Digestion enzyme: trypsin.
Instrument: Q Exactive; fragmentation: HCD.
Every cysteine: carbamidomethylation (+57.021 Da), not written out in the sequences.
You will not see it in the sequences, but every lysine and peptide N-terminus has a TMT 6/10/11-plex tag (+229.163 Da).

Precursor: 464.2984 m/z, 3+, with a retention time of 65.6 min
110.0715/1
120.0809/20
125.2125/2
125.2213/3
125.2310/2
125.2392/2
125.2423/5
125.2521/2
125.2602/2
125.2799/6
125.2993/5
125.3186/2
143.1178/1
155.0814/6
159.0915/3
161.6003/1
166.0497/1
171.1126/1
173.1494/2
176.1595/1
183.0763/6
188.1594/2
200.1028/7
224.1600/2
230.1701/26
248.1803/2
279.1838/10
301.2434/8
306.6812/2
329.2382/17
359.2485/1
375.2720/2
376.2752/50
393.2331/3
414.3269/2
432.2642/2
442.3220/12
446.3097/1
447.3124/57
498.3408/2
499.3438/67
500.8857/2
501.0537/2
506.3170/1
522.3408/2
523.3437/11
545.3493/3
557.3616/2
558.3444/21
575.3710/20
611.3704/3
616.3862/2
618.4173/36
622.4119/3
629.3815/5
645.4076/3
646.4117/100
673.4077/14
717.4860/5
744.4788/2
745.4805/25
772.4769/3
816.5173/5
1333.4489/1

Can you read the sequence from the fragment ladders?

The neutral mass calculated from the precursor m/z 464.2984 and charge 3+ is 1389.873 Da.

y series, C-terminal end first, starting from the mass of water plus a proton (19.018):
y1 376.2752: +357.2574 = K(+229.16)
y2 447.3124: +71.0372 = A
y3 575.3710: +128.0586 = Q
Interval from the last y ion to the full peptide (MH+): 815.51 = an unassigned stretch

b series | from N-terminus | start H+ (1.007):
b1 329.2382: +328.2309 = V with the terminal +229.16
b2 442.3220: +113.0838 = L/I
b3 499.3438: +57.0218 = G
b4 646.4117: +147.0679 = F
b5 745.4805: +99.0688 = V
b6 816.5173: +71.0368 = A
End of the b ladder to MH+ - H2O: 556.35 = an unassigned stretch

With a calculated mass of 1389.875 Da, VLGFVAQAK is the matched peptide. Note that the steps do not separate L from I.

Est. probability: 99%
Assignments:
120.0809	immonium F
143.1178	internal LG-CO
171.1126	internal LG
200.1028	internal AQ
224.1600	y(2)++
230.1701	cleaved tag
301.2434	a(1)+
329.2382	b(1)+
359.2485	y(1)-NH3+
376.2752	y(1)+
414.3269	a(2)+
442.3220	b(2)+
447.3124	y(2)+
499.3438	b(3)+
557.3616	y(3)-H2O+
558.3444	y(3)-NH3+
575.3710	y(3)+
618.4173	a(4)+
629.3815	y(4)-NH3+
646.4117	b(4)+
717.4860	a(5)+
745.4805	b(5)+
816.5173	b(6)+